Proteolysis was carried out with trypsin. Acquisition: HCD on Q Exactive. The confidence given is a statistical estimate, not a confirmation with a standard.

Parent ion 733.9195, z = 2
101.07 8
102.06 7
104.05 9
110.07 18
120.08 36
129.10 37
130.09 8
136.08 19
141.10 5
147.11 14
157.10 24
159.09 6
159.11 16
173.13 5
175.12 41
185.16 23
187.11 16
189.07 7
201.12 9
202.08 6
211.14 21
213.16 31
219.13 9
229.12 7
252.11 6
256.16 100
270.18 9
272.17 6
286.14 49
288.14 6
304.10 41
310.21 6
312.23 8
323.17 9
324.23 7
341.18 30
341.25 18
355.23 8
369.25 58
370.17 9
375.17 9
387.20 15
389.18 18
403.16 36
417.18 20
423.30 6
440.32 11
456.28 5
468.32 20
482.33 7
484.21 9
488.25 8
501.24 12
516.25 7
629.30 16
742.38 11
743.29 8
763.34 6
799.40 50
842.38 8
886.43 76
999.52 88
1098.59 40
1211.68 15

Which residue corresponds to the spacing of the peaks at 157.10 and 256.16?
A difference of 99.06 is observed; it matches valine (V), residue mass 99.07.

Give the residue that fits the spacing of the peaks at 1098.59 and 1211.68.
For a gap of 113.09, the match is leucine or isoleucine (L/I), with residue mass 113.08.

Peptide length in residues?
Length: 14 residues.

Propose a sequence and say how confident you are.
1) GVVLVISGIQNPDR: 0.99

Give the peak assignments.
101.07 (imm(Q)); 129.10 (a2); 157.10 (b2); 173.13 (int(IS-CO)); 175.12 (y1); 185.16 (int(VL-CO)); 201.12 (int(IS)); 213.16 (int(VL)); 256.16 (b3); 312.23 (int(VVL)); 341.25 (a4); 369.25 (b4); 370.17 (y3-NH3); 387.20 (y3); 440.32 (a5); 468.32 (b5); 484.21 (y4-NH3); 501.24 (y4); 629.30 (y5); 742.38 (y6); 799.40 (y7); 886.43 (y8); 999.52 (y9); 1098.59 (y10); 1211.68 (y11)

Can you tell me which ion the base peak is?
The m/z 256.16 peak is b3, meaning the first 3 residues (GVV), charge 1+.

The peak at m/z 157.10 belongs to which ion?
At m/z 157.10: b2, corresponding to the first 2 residues (GV), charge 1+.

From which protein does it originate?
DNA repair protein XRCC1 (XRCC1, Q9UB07), residues 427 to 440.